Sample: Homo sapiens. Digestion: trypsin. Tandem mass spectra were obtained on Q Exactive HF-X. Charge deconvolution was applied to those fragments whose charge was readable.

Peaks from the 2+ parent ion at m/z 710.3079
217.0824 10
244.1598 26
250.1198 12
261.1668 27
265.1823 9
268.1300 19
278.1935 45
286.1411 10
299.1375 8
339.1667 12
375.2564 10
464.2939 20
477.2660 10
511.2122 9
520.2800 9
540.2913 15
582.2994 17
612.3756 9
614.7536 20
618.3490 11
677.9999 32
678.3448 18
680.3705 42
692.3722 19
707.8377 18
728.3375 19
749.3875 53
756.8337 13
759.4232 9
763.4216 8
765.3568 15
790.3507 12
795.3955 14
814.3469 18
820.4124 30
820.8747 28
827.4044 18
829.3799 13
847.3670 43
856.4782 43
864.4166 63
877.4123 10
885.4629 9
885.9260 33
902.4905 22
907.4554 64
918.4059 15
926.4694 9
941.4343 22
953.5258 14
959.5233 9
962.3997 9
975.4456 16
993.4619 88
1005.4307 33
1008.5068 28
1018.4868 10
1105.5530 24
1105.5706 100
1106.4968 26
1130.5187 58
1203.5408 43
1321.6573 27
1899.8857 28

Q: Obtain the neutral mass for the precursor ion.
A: Take the m/z, subtract 1.00728, multiply what remains by 2, and you get 1418.601 Da.

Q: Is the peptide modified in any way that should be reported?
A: Yes, it has phosphorylation on S10 and a SILAC label on K13.

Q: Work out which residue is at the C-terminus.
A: The residue is lysine (K).

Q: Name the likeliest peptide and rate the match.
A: DTPTSAGPNS[Phospho]FNK[Label:2H(4)]
Estimated confidence: 99%
Alternative assignments: nothing close

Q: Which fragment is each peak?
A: 907.4554 is y9-H3PO4, 749.3875 is y7-H3PO4, 847.3670 is y7, 1203.5408 is y11, 1005.4307 is y9, 1008.5068 is y10-H3PO4, 1106.4968 is y10, 1105.5530 is y11-H3PO4, 692.3722 is y6-H3PO4, 918.4059 is y8, 790.3507 is y6, 217.0824 is b2, 286.1411 is a3, 265.1823 is y2

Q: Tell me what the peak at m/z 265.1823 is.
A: You are looking at y2 at m/z 265.1823, which corresponds to the last 2 residues (NK), charge 1+.